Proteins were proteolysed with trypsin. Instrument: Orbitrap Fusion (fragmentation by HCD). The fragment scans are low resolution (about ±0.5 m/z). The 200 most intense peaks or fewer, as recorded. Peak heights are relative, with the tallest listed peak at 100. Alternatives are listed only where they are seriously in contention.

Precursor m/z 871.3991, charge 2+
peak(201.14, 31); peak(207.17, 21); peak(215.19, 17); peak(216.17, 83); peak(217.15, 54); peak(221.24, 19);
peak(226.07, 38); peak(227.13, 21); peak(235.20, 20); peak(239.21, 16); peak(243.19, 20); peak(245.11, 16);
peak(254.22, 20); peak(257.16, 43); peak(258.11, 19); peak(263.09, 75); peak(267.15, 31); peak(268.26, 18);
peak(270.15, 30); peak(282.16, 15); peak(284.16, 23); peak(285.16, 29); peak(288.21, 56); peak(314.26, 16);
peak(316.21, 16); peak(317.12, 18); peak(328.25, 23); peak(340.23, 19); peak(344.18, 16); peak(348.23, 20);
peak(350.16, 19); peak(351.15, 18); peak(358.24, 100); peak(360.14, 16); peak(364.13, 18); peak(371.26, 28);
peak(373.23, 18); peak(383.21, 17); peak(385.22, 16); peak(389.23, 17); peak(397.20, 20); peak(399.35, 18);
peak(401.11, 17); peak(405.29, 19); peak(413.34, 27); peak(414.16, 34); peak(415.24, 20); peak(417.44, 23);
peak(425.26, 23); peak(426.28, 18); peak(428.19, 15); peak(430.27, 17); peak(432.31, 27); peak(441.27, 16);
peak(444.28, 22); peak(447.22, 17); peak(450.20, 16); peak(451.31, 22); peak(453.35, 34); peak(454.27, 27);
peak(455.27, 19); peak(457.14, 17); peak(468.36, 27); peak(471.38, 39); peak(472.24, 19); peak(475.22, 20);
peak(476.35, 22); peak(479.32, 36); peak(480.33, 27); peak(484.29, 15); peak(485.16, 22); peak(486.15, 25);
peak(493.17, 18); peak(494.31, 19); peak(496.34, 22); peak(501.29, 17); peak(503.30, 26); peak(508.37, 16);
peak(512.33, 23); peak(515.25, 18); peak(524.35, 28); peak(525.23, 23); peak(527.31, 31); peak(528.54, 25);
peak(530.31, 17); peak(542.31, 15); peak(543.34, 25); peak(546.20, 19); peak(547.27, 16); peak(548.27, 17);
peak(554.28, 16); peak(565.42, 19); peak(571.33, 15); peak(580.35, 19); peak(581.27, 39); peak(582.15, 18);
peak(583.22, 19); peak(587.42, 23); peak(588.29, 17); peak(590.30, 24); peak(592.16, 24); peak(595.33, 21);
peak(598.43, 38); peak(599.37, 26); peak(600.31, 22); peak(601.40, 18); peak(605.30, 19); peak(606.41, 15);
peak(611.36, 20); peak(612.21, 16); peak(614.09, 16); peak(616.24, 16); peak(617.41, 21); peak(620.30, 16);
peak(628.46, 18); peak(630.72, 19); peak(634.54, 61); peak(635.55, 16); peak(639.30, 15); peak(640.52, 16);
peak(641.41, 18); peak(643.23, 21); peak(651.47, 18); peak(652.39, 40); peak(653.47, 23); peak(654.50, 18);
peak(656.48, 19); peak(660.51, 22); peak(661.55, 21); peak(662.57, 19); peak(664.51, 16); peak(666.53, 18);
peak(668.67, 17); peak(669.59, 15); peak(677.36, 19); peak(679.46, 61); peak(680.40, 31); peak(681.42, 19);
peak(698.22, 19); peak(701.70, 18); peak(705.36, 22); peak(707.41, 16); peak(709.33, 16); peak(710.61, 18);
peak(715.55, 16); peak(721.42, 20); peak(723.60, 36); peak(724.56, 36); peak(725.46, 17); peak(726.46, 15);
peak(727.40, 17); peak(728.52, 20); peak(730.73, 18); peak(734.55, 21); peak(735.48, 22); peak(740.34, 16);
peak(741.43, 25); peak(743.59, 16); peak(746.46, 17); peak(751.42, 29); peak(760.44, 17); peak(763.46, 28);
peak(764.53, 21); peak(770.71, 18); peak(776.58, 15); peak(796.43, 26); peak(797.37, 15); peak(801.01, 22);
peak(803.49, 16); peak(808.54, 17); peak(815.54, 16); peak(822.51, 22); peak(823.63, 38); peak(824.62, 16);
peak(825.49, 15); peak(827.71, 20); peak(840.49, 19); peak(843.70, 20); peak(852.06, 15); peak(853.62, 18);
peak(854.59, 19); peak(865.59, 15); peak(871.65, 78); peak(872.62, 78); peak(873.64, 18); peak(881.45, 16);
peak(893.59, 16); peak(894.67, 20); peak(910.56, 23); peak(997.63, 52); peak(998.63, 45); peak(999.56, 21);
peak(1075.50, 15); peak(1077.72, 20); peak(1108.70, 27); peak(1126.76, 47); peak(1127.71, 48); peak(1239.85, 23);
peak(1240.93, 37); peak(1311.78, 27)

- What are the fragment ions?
    257.16 y2
  358.24 y3
  471.38 y4
  634.54 y5
  763.46 y6
  910.56 y7
  997.63 y8
  1126.76 y9
  1239.85 y10
  216.17 b2
  432.31 b4
  503.30 b5
  285.16 b3-H2O
  598.43 b6-H2O
  1108.70 b10 or y9-H2O
  635.55 y5 iso1

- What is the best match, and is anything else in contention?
  NTSEALESFEYITTH
Conf.: 99%
Competing matches: none